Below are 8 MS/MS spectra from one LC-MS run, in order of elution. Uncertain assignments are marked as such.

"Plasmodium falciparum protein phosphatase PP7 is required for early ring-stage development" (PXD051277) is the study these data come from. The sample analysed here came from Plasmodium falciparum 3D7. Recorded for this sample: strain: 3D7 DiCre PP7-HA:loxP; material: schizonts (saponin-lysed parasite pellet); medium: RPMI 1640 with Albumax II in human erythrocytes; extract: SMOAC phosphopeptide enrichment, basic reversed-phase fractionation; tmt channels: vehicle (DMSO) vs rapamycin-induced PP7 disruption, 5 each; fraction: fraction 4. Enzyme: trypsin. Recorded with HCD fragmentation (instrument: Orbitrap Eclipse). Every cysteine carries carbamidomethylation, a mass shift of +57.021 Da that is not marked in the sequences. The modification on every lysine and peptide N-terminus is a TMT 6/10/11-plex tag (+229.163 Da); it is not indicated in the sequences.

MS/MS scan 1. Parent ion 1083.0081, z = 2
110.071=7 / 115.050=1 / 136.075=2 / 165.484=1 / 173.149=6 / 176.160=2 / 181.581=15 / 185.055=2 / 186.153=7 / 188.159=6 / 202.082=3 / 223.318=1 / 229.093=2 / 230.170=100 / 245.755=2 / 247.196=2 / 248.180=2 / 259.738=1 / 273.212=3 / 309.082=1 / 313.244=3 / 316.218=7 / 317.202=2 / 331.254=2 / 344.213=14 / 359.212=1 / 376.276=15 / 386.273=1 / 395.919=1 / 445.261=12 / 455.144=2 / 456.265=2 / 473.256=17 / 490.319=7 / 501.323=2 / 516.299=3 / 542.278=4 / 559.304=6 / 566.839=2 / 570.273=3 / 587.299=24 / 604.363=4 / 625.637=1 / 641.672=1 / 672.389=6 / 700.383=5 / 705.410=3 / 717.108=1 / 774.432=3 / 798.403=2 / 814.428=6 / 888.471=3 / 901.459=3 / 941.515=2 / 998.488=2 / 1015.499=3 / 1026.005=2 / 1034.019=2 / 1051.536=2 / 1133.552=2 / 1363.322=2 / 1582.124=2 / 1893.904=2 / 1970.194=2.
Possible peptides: {"NENINSNYNS(+79.97)TNNK with an M+1 precursor": "95%"}
Calculated mass: 2162.9999 Da
Explained intensity: 68%
Bond coverage: 11 of 13
Protein match: Copper-transporting ATPase (PF3D7_0904900, Q8I3A0)
Species: Plasmodium falciparum
What each peak is: intact tag at 230.17 | b3 at 587.30 | b2 at 473.26 | y1 at 376.28 | b1 at 344.21 | a2 at 445.26 | y2 at 490.32 | a1 at 316.22 | a3 at 559.30 | b5 at 814.43 | a4 at 672.39 | b4 at 700.38 | y3 at 604.36 | y4 at 705.41 | b6 at 901.46 | b3-NH3 at 570.27 | y6-H3PO4 at 888.47 | y5-H3PO4 at 774.43 | b7 at 1015.50 | y7-H3PO4 at 1051.54 | Y immonium at 136.08

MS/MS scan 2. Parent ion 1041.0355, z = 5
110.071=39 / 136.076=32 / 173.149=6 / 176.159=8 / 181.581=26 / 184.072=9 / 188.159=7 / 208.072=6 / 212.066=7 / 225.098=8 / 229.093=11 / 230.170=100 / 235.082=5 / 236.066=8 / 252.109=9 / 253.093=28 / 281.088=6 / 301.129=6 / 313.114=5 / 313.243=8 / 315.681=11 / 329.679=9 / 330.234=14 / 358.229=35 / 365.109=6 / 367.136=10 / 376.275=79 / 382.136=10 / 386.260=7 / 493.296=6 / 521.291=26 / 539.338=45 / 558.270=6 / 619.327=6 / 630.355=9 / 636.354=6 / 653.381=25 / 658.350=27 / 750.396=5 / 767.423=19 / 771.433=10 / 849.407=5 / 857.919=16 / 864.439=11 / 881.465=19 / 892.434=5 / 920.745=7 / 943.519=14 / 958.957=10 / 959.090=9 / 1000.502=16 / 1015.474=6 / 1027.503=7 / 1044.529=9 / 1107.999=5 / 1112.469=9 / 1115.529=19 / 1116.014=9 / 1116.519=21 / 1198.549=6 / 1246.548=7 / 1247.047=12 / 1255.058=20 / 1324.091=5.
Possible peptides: {"QYHINDDTLRNDSNNSNYDHNNTCESINS(+79.97)S(+79.97)NEYNNNYK with an M+2 precursor": "15%", "QYHINDDTLRNDSNNSNYDHNNTCES(+79.97)INS(+79.97)SNEYNNNYK with an M+2 precursor": "15%", "QYHINDDTLRNDSNNSNYDHNNTCES(+79.97)INSS(+79.97)NEYNNNYK with an M+2 precursor": "15%", "QYHINDDTLRNDSNNSNYDHNNT(+79.97)CES(+79.97)INSSNEYNNNYK with an M+2 precursor": "10%", "anything else": "45%"}
These differ only in where the modification sits.
What each peak is for the first candidate: intact tag at 230.17 | y1 at 376.28 | y2 at 539.34 | H immonium at 110.07 | b1 at 358.23 | Y immonium at 136.08 | int DH at 253.09 | b3 at 658.35 | b2 at 521.29 | y3 at 653.38 | b17²⁺ iso1 at 1116.52 | b19²⁺ at 1255.06 | y4 at 767.42 | y5 at 881.47 | b7 at 1115.53 | b12²⁺ at 857.92 | b6 at 1000.50 | a1 at 330.23 | b19-NH3²⁺ iso1 at 1247.05 | int NN at 229.09 | y5-NH3 at 864.44 | int DHN at 367.14 | b4 at 771.43 | y6 at 1044.53 | b17²⁺ at 1116.01 | a3 at 630.36 | b3²⁺ at 329.68 | int HN at 252.11 | int DH-CO at 225.10 | b21³⁺ at 920.75 | y6-NH3 at 1027.50 | b19-NH3²⁺ at 1246.55 | a2 at 493.30 | b15²⁺ at 1015.47 | int YH at 301.13 | y3-NH3 at 636.35 | b7²⁺ at 558.27 | y4-NH3 at 750.40 | b13-H2O²⁺ at 892.43 | b12-NH3²⁺ at 849.41

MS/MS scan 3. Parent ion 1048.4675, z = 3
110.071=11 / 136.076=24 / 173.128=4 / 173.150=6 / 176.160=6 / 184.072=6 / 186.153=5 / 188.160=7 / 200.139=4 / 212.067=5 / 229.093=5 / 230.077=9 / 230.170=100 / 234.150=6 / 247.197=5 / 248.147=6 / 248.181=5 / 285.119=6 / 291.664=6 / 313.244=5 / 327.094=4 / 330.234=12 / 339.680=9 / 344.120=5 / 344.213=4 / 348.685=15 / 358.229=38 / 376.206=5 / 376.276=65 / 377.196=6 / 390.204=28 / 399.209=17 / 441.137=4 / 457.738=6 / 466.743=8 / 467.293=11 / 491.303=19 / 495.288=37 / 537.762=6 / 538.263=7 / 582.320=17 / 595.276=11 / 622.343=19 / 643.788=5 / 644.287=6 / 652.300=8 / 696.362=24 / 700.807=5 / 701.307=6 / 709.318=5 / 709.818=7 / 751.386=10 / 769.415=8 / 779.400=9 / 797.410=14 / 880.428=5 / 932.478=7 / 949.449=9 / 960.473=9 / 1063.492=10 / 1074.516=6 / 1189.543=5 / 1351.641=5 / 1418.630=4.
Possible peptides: {"QHSNTYNDNNIYSSLNS(+79.97)EEMDK with an M+2 precursor": "90%"}
Calculated mass: 3140.3800 Da
Explained intensity: 85%
Bond coverage: 15 of 21
Protein match: Uncharacterized protein (PF3D7_1313800, C0H5B3)
Species: Plasmodium falciparum
What each peak is: intact tag at 230.17 | y1 at 376.28 | b1 at 358.23 | b2 at 495.29 | b5-H2O²⁺ at 390.20 | Y immonium at 136.08 | b4 at 696.36 | y2 at 491.30 | y3 at 622.34 | b3 at 582.32 | b5²⁺ at 399.21 | b4²⁺ at 348.69 | b5 at 797.41 | a1 at 330.23 | a2 at 467.29 | H immonium at 110.07 | b8²⁺ at 595.28 | y7-H3PO4 at 1063.49 | y4 at 751.39 | b6 at 960.47 | y6-H3PO4 at 949.45 | b5-H2O at 779.40 | int ND at 230.08 | b4-H2O²⁺ at 339.68 | b9²⁺ at 652.30 | a5 at 769.42 | b10²⁺ iso1 at 709.82 | a6 at 932.48 | b7²⁺ iso1 at 538.26 | b10-NH3²⁺ iso1 at 701.31 | b7 at 1074.52 | b7²⁺ at 537.76 | b2²⁺ at 248.15 | b3²⁺ at 291.66 | b9-NH3²⁺ iso1 at 644.29 | int NN at 229.09 | b8 at 1189.54 | b9-NH3²⁺ at 643.79 | int NDN at 344.12 | b10²⁺ at 709.32 | y5 at 880.43 | b10-NH3²⁺ at 700.81

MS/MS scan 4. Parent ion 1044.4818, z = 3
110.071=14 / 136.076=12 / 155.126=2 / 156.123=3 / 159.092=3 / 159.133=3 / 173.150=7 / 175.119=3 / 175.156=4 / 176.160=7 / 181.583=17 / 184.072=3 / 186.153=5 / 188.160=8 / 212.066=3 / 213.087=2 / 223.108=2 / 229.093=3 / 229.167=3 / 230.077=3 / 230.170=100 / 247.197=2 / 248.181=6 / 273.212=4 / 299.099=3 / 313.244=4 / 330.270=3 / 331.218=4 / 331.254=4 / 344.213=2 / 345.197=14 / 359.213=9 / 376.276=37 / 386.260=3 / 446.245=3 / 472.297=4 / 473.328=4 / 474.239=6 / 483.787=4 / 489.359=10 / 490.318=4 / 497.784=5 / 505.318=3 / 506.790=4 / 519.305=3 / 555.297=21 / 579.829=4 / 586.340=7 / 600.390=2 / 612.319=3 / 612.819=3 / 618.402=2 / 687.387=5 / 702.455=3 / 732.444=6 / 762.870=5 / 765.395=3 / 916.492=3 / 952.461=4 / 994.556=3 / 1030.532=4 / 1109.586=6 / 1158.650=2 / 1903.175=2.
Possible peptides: {"DKYEN(+0.98)NWDS(+79.97)NNYNSDNEIK with an M+1 precursor": "90%"}
Calculated mass: 3129.4173 Da
Explained intensity: 56%
Bond coverage: 10 of 18
Protein match: Rhoptry neck protein 2 (PF3D7_1452000, Q8IKV6)
Species: Plasmodium falciparum
What each peak is: intact tag at 230.17 | y1 at 376.28 | b5²⁺ at 555.30 | b1 at 345.20 | Y immonium at 136.08 | y2 at 489.36 | y4 at 732.44 | b5 at 1109.59 | b4²⁺ at 497.78 | b8²⁺ at 762.87 | y7-H2O at 1030.53 | b6²⁺ iso1 at 612.82 | b4 at 994.56 | int KYEN(+0.98) at 765.40 | b6²⁺ at 612.32 | b2 at 702.46 | W immonium at 159.09 | y6-H2O at 916.49 | y3 at 618.40 | y3-H2O at 600.39

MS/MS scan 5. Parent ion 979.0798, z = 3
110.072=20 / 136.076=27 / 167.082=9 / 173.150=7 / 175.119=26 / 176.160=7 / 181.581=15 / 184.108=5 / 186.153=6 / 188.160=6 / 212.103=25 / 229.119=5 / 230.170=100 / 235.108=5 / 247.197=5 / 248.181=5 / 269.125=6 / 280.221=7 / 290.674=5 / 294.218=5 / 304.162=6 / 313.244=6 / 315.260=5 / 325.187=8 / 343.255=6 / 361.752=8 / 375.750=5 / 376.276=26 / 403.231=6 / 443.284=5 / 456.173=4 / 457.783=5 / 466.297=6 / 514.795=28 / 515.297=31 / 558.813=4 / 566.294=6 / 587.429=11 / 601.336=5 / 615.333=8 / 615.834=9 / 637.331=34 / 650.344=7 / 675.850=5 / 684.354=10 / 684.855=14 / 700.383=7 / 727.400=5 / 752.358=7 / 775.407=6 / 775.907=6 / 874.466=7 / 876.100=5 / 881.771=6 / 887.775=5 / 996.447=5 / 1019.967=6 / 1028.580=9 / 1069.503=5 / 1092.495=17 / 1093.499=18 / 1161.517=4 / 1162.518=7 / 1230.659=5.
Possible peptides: {"KYYDSNS(+79.97)S(+79.97)IS(+79.97)PNEDAYVER": "80%", "KYYDS(+79.97)NS(+79.97)SIS(+79.97)PNEDAYVER": "5%", "KYYDS(+79.97)NSS(+79.97)IS(+79.97)PNEDAYVER": "5%"}
These differ only in where the modification sits.
Protein match: Ubiquitin-like protein, putative (PF3D7_0922100, Q8I2T2)
Species: Plasmodium falciparum
What each peak is for the first candidate: intact tag at 230.17 | y5 at 637.33 | b4²⁺ iso1 at 515.30 | b4²⁺ at 514.80 | Y immonium at 136.08 | y1 at 175.12 | y9 iso1 at 1093.50 | y9 at 1092.50 | b1 at 587.43 | b6²⁺ iso1 at 615.83 | b4 at 1028.58 | b6²⁺ at 615.33 | y6 at 752.36 | y2 at 304.16 | y3 at 403.23 | y4 at 566.29 | b2²⁺ at 375.75 | b1²⁺ at 294.22 | y10-H3PO4 at 1161.52 | int PNED at 456.17

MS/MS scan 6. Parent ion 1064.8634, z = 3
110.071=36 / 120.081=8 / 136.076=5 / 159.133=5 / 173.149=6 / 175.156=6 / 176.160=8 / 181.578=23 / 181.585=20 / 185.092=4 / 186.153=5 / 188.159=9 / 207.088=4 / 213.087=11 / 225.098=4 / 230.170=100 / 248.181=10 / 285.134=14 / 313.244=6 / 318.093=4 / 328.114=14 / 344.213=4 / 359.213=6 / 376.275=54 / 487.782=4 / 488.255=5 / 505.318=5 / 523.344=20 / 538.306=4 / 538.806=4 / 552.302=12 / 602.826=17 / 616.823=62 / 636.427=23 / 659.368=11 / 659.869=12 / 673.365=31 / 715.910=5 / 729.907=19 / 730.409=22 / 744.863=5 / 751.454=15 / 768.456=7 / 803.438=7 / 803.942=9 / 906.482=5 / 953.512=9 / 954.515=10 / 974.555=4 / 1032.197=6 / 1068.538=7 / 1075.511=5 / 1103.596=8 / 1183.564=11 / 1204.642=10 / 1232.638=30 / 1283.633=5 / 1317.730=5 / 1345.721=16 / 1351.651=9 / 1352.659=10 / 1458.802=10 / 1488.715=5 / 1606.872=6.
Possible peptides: {"EEKEEEIIFHS(+79.97)VDDSDDLFK with an M+1 precursor": "99%"}
Calculated mass: 3190.5568 Da
Explained intensity: 73%
Bond coverage: 15 of 19
Protein match: Major facilitator superfamily domain-containing protein, putative (PF3D7_1428200, Q8ILI3)
Species: Plasmodium falciparum
What each peak is: intact tag at 230.17 | b6²⁺ at 616.82 | y1 at 376.28 | H immonium at 110.07 | b7²⁺ at 673.37 | b6 at 1232.64 | y3 at 636.43 | b8²⁺ iso1 at 730.41 | y2 at 523.34 | b8²⁺ at 729.91 | b7 at 1345.72 | y4 at 751.45 | int FH at 285.13 | b5²⁺ at 552.30 | y8 at 1183.56 | y6 iso1 at 954.52 | y18²⁺ at 1352.66 | b8 at 1458.80 | a6 at 1204.64 | y6 at 953.51 | b9²⁺ iso1 at 803.94 | y10-H3PO4 at 1351.65 | b5 at 1103.60 | F immonium at 120.08 | y7 at 1068.54 | b9²⁺ at 803.44 | b1 at 359.21 | b2 at 488.26 | b11-H3PO4²⁺ at 906.48 | y11-H3PO4²⁺ at 744.86 | a7 at 1317.73 | y11-H3PO4 at 1488.72 | b4 at 974.56 | b4²⁺ at 487.78 | int DDS at 318.09

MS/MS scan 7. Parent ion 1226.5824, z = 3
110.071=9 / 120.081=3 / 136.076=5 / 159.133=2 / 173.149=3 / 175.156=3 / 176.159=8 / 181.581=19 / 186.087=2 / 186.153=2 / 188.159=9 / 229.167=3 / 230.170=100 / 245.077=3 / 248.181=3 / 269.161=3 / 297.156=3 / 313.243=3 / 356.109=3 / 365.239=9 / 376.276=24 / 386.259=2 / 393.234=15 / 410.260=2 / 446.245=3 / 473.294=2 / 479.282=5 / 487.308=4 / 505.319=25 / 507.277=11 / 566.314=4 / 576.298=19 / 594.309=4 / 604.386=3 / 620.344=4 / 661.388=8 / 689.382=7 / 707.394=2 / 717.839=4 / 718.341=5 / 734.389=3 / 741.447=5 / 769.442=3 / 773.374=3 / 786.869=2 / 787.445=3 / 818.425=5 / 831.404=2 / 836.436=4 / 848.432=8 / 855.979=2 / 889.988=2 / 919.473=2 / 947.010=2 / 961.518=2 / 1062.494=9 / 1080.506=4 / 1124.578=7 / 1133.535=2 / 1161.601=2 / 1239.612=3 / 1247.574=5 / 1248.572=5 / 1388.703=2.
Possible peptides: {"YNS(+79.97)IEEDANILDNS(+79.97)LKDYINNDEK with an M+1 precursor": "99%"}
Calculated mass: 3675.7203 Da
Explained intensity: 67%
Bond coverage: 10 of 23
Protein match: Tripartite motif protein, putative (PF3D7_1307900, Q8IEN6)
Species: Plasmodium falciparum
What each peak is: intact tag at 230.17 | y2 at 505.32 | y1 at 376.28 | b3-H3PO4 at 576.30 | b1 at 393.23 | b2 at 507.28 | a1 at 365.24 | b7-H3PO4 at 1062.49 | y5 at 848.43 | b4-H3PO4 at 689.38 | y7 at 1124.58 | b5-H3PO4 at 818.43 | Y immonium at 136.08 | a2 at 479.28 | b9-H3PO4 iso1 at 1248.57 | b9-H3PO4 at 1247.57 | y3 at 620.34 | y2-H2O at 487.31 | y4 at 734.39 | y8 at 1239.61 | int ED at 245.08 | y12-H3PO4²⁺ at 947.01 | y11-H3PO4²⁺ at 889.99 | int KD at 473.29 | y6 at 961.52 | int AN at 186.09 | y5-NH3 at 831.40 | b8-H3PO4 at 1133.54

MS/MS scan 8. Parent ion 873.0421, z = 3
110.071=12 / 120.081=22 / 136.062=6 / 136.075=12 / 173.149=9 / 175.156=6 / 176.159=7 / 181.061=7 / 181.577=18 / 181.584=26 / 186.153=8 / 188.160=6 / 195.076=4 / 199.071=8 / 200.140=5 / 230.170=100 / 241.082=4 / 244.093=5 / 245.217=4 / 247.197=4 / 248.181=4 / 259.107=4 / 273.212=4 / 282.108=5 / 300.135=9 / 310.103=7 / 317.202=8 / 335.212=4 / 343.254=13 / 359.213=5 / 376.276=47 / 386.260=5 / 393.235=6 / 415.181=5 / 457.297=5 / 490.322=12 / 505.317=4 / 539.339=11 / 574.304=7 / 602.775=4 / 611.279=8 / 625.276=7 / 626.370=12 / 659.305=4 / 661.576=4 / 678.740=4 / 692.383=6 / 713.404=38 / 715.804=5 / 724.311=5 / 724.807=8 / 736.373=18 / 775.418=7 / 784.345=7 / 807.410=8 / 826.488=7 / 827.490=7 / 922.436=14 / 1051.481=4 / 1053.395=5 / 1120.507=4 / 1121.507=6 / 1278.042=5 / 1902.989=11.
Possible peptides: {"IFSDDDES(+79.97)EES(+79.97)FLSSYK with an M+1 precursor": "99%"}
Calculated mass: 2615.1011 Da
Explained intensity: 50%
Bond coverage: 11 of 16
Protein match: MCL1 domain-containing protein, putative (PF3D7_1305000, Q8IER6)
Species: Plasmodium falciparum
What each peak is: intact tag at 230.17 | y1 at 376.28 | y4 at 713.40 | F immonium at 120.08 | b6 at 922.44 | b1 at 343.25 | b2 at 490.32 | y3 at 626.37 | Y immonium at 136.08 | y2 at 539.34 | b5 at 807.41 | y5 iso1 at 827.49 | y5 at 826.49 | b8-H3PO4 iso1 at 1121.51 | b4 at 692.38 | b8-H3PO4 at 1120.51 | b7 at 1051.48